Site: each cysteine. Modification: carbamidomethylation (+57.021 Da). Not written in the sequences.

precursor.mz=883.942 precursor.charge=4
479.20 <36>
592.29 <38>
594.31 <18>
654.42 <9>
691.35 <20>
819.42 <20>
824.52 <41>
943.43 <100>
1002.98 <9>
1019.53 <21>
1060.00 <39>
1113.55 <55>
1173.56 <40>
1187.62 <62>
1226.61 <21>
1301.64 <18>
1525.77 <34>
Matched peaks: 479.20 y4; 592.29 y5; 594.31 y11^2+; 691.35 y6; 819.42 y7; 1002.98 b18^2+; 1019.53 y9; 1060.00 b19^2+; 1173.56 b21^2+; 1187.62 y11; 1301.64 y12
Rank 1: LFRSPNPEKTEEGGSFLDNINPASLQVLSGCR
ID confidence: fairly confident, 90%
Alternative assignments: -
Formula: C152H242N44O51S | Matched intensity: 55% | Backbone bonds with an ion: 9 of 31 | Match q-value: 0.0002 | Organism: Pseudomonas putida | Measured neutral mass: 3531.739 Da | Stretches of unproven order: L1-D18, P22-A23, S24-L25, S29-R32
Probably mixed in: KIGLELGLPYDMVYR/2 at m/z 883.98, with 654.42 b6; 824.52 b8; 943.43 y7; 1525.77 y13

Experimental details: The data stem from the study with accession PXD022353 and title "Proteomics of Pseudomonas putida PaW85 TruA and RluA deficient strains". This one is from Pseudomonas putida KT2440. Experimental condition: strain: PaW85 (KT2440 isogenic); material: whole cells; genotype: wild type; medium: M9 glucose + casamino acids; time: mid-log phase. Digestion of the proteins employed trypsin. Data were collected on LTQ Orbitrap XL.